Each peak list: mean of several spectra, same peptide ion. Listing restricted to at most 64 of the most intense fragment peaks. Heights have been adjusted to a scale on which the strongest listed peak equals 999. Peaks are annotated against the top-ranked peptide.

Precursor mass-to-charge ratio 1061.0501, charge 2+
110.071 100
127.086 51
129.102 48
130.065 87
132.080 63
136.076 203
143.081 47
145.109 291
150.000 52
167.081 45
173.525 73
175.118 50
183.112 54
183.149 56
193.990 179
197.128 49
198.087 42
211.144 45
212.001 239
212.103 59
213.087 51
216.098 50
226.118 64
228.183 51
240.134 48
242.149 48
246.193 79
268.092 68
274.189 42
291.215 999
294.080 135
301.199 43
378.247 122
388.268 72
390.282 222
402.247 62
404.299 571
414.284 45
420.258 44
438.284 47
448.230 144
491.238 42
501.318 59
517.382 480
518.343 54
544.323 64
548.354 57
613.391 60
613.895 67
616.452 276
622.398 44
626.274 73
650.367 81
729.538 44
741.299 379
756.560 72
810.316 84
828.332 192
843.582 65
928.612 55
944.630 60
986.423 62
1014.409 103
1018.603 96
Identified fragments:
291.215  y(1) +K(itraq4)
404.299  y(2) +L
517.382  y(3) +L
616.452  y(4) +V
729.538  y(5) +I
843.582  y(6) +N
944.630  y(7) +T
626.274  b(4)
741.299  b(5) +D
828.332  b(6) +S
1014.409  b(7) +W
274.189  y(1)-17
448.230  b(3)-18
810.316  b(6)-18
986.423  a(7)
198.087  int. TN-18
216.098  int. TN
136.076  Imm-Y
145.109  whole tag
Possible identities:
#1 (itraq4)-YGTC(cam)DSWYTNIVLLK(itraq4): 99%
PTMs: an iTRAQ 4-plex tag on the N-terminus, carbamidomethylation on C4 and an iTRAQ 4-plex tag on K15 | Formula: C92[13C]6H149N21[15N]2O27S | Monoisotopic mass: 2120.0856 Da | Bonds covered: 11 of 14 | Stretches of unproven order: Y1-C4

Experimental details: The origin of the sample is Plasmodium falciparum. Fragmentation | HCD.